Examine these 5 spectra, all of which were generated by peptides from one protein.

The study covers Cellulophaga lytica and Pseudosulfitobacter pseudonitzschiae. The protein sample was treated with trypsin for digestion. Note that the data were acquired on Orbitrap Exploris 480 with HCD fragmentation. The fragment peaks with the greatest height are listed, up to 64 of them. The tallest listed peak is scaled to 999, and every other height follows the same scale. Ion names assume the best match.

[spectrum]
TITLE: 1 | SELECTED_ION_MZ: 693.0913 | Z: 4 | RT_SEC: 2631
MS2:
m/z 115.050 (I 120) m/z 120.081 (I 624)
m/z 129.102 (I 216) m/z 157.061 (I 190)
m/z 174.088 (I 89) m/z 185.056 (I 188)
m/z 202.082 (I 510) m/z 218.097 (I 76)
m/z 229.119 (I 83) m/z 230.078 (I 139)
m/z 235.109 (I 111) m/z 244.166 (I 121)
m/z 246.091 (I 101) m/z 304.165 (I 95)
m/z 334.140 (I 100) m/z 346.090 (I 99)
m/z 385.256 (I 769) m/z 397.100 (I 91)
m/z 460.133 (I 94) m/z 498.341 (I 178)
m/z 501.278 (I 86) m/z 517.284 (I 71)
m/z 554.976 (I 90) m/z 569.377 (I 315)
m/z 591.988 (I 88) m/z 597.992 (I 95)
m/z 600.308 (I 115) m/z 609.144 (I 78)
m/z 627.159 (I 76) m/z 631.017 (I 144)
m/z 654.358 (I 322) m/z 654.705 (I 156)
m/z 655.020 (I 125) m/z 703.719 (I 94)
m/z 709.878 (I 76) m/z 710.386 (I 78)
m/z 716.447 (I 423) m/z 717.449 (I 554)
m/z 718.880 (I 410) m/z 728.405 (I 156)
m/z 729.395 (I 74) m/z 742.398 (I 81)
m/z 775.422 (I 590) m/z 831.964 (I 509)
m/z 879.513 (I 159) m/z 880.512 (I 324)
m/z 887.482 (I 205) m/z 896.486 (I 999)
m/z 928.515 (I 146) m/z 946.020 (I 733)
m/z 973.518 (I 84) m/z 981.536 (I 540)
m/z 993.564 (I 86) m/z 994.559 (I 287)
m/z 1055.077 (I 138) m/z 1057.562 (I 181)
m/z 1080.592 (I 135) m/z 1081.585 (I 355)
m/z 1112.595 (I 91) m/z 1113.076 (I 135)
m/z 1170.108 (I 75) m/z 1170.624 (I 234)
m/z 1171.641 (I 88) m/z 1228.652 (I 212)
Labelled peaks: 244.166 [y2 +PK]; 600.308 [y5 +QNN]; 728.405 [y6 +K]; 928.515 [y8 +TV]; 1057.562 [y9 +E]; 654.358 [y11++ +HL]; 718.880 [y12++ +E]; 775.422 [y13++ +I]; 517.284 [y13+++]; 831.964 [y14++ +I]; 554.976 [y14+++]; 896.486 [y15++ +E]; 597.992 [y15+++]; 946.020 [y16++ +V]; 631.017 [y16+++]; 981.536 [y17++ +A]; 1055.077 [y18++ +F]; 703.719 [y18+++]; 1112.595 [y19++ +D]; 1170.108 [y20++ +D]; 202.082 [b2 +SN]; 129.102 [y1-H2O]; 709.878 [y12-H2O++]; 887.482 [y15-H2O++]; 185.056 [b2-NH3]; 174.088 [a2]; 229.119 [internal VE]; 230.078 [internal ND]; 334.140 [internal DFA]; 346.090 [internal DDD]; 460.133 [internal NDDD]; 120.081 [F immonium]; 710.386 [y12-H2O++ M+1]
Assignment: SNNDDDFAVEIIEHLETVKQNNPK
Confidence in the match: 0.99
Likely also present: GVFSNYFAIPLR (2+), giving 304.165 [b3]; 385.256 [y3]; 498.341 [y4]; 569.377 [y5]; 716.447 [y6]; 879.513 [y7]; 1080.592 [y9]

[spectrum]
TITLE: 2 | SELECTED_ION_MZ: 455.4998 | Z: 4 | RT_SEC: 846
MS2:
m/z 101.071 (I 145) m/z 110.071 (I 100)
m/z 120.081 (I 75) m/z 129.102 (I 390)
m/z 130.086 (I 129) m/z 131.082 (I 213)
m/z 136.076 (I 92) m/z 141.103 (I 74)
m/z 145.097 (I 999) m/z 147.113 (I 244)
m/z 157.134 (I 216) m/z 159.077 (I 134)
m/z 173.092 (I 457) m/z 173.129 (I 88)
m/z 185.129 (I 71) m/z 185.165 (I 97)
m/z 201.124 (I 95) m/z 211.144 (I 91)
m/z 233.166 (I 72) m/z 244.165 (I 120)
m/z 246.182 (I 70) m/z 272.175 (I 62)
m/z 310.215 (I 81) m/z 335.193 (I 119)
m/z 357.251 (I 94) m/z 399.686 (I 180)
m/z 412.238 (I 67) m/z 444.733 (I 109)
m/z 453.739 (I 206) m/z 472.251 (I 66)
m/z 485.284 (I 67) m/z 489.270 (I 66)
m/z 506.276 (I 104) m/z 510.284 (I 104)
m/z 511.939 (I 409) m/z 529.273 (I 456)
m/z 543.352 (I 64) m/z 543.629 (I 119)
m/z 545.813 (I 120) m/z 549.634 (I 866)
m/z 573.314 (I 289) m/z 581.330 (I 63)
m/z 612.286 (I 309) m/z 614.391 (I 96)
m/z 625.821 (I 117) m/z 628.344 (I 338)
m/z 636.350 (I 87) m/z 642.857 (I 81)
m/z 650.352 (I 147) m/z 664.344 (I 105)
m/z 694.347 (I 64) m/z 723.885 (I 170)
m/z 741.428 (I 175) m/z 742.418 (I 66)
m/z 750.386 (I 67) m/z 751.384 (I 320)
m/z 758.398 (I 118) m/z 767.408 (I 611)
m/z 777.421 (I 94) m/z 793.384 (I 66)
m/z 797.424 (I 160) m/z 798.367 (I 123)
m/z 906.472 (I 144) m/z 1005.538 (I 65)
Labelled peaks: 147.113 [y1 +K]; 335.193 [y3 +ST]; 472.251 [y4 +H]; 529.273 [y5 +G]; 628.344 [y6 +V]; 741.428 [y7 +L]; 723.885 [y12++]; 767.408 [y13++ +S]; 511.939 [y13+++]; 549.634 [y14+++ +L]; 573.314 [y15+++ +A]; 173.092 [b2 +TA]; 129.102 [y1-H2O]; 130.086 [y1-NH3]; 758.398 [y13-H2O++]; 145.097 [a2]; 157.134 [internal AL-CO]; 173.129 [internal LS-CO]; 185.129 [internal AL]; 201.124 [internal LS]; 110.071 [H immonium]; 136.076 [Y immonium]
Assignment: TALSYREKELVGHSTK
Confidence in the match: 0.99

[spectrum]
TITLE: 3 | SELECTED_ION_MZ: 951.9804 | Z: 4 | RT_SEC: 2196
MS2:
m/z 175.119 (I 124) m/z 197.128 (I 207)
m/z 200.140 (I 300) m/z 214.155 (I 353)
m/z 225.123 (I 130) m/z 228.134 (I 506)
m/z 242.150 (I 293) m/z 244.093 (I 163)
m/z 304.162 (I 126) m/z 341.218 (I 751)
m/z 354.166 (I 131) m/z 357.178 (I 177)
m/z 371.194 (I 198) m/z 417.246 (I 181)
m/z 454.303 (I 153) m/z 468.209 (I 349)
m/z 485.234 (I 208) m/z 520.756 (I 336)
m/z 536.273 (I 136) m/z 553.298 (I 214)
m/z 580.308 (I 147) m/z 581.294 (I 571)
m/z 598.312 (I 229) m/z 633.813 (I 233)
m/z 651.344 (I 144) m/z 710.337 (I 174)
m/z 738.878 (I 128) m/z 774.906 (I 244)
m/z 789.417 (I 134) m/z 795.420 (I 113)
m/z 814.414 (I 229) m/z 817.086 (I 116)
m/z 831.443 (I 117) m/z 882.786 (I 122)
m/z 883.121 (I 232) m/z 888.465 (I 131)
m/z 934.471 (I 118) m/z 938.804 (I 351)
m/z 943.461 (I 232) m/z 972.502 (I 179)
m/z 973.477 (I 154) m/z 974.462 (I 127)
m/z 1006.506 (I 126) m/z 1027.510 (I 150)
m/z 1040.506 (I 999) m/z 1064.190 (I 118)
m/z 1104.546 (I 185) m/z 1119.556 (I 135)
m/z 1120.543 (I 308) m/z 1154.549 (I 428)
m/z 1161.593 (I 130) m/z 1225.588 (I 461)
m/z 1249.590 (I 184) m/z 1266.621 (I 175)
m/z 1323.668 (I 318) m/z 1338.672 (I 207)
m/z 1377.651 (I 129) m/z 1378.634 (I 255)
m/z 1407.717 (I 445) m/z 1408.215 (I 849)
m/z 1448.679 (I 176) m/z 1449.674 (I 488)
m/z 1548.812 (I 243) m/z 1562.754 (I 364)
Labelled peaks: 175.119 [y1 +R]; 580.308 [y4 +EYL]; 651.344 [y5 +A]; 814.414 [y6 +Y]; 943.461 [y7 +E]; 1040.506 [y8 +P]; 520.756 [y8++]; 1154.549 [y9 +N]; 1225.588 [y10 +A]; 1338.672 [y11 +I]; 1548.812 [y13 +PI]; 774.906 [y13++]; 1104.546 [y20++]; 1323.668 [y24++]; 882.786 [y24+++]; 1407.717 [y26++ +PA]; 938.804 [y26+++]; 972.502 [y27+++ +T]; 242.150 [b2 +QL]; 371.194 [b3 +E]; 485.234 [b4 +N]; 934.471 [y17-NH3++]; 1027.510 [y19-NH3++]; 1266.621 [y23-NH3++]; 225.123 [b2-NH3]; 354.166 [b3-NH3]; 468.209 [b4-NH3]; 581.294 [b5-NH3]; 710.337 [b6-NH3]; 1120.543 [b21-NH3++]; 214.155 [a2]; 200.140 [internal NI-CO]; 228.134 [internal NI]; 244.093 [internal EN]; 357.178 [internal LEN]; 883.121 [y24+++ M+1]; 1408.215 [y26++ M+1]
Assignment: QLENIEYTPAPDIIHEGAGHAPIIANPEYAEYLR
Confidence in the match: 0.99

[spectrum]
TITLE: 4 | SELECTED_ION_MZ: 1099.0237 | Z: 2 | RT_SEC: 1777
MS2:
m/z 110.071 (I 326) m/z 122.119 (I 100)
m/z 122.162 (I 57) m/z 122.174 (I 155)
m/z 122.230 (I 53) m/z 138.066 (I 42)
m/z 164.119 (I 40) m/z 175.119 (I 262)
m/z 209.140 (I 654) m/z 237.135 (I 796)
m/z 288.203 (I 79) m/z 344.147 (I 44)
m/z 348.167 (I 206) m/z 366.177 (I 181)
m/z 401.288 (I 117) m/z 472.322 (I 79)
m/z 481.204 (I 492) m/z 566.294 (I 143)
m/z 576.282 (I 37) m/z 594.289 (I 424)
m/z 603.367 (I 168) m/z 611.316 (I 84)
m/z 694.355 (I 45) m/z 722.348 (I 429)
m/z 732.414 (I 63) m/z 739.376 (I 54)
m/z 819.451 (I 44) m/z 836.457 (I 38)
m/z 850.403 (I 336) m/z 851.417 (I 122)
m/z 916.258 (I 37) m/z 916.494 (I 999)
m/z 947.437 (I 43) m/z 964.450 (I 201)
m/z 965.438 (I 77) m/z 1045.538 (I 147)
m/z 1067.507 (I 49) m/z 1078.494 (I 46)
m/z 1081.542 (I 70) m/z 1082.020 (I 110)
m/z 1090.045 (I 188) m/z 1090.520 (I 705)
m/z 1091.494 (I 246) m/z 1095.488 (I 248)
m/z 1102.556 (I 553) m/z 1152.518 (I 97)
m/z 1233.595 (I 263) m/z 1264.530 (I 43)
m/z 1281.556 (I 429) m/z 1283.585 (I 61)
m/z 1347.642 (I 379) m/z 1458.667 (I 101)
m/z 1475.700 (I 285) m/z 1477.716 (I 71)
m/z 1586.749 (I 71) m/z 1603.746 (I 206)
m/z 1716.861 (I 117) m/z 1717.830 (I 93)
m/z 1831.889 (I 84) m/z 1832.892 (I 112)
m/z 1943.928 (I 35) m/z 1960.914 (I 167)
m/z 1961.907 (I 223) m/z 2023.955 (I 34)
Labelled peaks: 175.119 [y1 +R]; 288.203 [y2 +I]; 401.288 [y3 +L]; 472.322 [y4 +A]; 603.367 [y5 +M]; 732.414 [y6 +E]; 916.494 [y8 +PS]; 1045.538 [y9 +E]; 1102.556 [y10 +G]; 1233.595 [y11 +M]; 1347.642 [y12 +N]; 1475.700 [y13 +Q]; 1603.746 [y14 +Q]; 1716.861 [y15 +L]; 1831.889 [y16 +D]; 1960.914 [y17 +E]; 237.135 [b2 +HV]; 366.177 [b3 +E]; 481.204 [b4 +D]; 594.289 [b5 +L]; 722.348 [b6 +Q]; 850.403 [b7 +Q]; 964.450 [b8 +N]; 1095.488 [b9 +M]; 1152.518 [b10 +G]; 1281.556 [b11 +E]; 1458.667 [y13-NH3]; 1586.749 [y14-NH3]; 348.167 [b3-H2O]; 576.282 [b5-H2O]; 1264.530 [b11-NH3]; 209.140 [a2]; 566.294 [a5]; 694.355 [a6]; 1090.520 [prec-NH3++]; 344.147 [internal VED]; 110.071 [H immonium]; 1832.892 [y16 M+1]; 1961.907 [y17 M+1]
Assignment: HVEDLQQNMGEPSEMALIR
Confidence in the match: 0.99

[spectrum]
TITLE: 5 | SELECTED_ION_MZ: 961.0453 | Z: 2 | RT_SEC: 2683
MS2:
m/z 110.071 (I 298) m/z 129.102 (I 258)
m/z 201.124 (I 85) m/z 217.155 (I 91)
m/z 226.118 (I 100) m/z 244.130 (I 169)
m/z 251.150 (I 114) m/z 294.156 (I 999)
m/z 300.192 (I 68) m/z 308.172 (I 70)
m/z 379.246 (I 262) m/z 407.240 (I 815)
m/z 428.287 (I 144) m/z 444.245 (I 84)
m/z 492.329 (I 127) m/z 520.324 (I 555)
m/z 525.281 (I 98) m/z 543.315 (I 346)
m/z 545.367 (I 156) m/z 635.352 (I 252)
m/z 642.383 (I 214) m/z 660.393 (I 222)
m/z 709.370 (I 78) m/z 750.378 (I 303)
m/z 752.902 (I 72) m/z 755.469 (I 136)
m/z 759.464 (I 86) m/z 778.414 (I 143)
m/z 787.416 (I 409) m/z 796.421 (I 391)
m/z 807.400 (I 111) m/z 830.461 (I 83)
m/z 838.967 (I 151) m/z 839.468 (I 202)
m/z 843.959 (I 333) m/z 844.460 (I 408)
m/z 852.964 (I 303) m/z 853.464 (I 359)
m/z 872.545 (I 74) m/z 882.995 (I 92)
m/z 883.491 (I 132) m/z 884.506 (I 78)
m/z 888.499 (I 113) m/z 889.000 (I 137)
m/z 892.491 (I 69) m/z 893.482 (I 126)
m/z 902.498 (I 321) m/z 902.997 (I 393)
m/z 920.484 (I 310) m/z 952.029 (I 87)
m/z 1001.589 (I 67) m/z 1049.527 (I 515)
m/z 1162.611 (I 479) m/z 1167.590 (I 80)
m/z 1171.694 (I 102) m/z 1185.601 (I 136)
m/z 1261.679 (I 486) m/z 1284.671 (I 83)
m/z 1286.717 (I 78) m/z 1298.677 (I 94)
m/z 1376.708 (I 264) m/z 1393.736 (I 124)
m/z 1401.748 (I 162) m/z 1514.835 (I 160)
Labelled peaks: 217.155 [y2 +VV]; 545.367 [y5 +KSL]; 660.393 [y6 +D]; 759.464 [y7 +V]; 872.545 [y8 +L]; 1001.589 [y9 +E]; 1171.694 [y11 +GL]; 1286.717 [y12 +D]; 1401.748 [y13 +D]; 1514.835 [y14 +I]; 882.995 [y16++ +HL]; 294.156 [b3 +VGH]; 407.240 [b4 +L]; 520.324 [b5 +I]; 635.352 [b6 +D]; 750.378 [b7 +D]; 807.400 [b8 +G]; 920.484 [b9 +L]; 1049.527 [b10 +E]; 1162.611 [b11 +L]; 1261.679 [b12 +V]; 1376.708 [b13 +D]; 752.902 [b14++ +K]; 796.421 [b15++ +S]; 852.964 [b16++ +L]; 902.498 [b17++ +V]; 642.383 [y6-H2O]; 787.416 [b15-H2O++]; 843.959 [b16-H2O++]; 129.102 [a2]; 379.246 [a4]; 492.329 [a5]; 892.491 [a9]; 952.029 [prec-H2O++]; 201.124 [internal SL]; 244.130 [internal DK]; 251.150 [internal HL]; 300.192 [internal SLV]; 308.172 [internal GHL]; 428.287 [internal KSLV]; 444.245 [internal DKSL]; 110.071 [H immonium]; 844.460 [b16-H2O++ M+1]; 853.464 [b16++ M+1]; 883.491 [y16++ M+1]; 902.997 [b17++ M+1]
Assignment: VGHLIDDGLELVDKSLVV
Confidence in the match: 0.90

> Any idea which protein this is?
Phenylalanine 4-monooxygenase (Celly_0690, F0RBQ8, Cellulophaga lytica).

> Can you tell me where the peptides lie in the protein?
QLENIEYTPAPDIIHEGAGHAPIIANPEYAEYLR (115-148), HVEDLQQNMGEPSEMALIR (193-211), TALSYREKELVGHSTK (347-362), SNNDDDFAVEIIEHLETVKQNNPK (542-565), VGHLIDDGLELVDKSLVV (566-583).

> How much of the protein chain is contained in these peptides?
111 out of 583 residues (19%).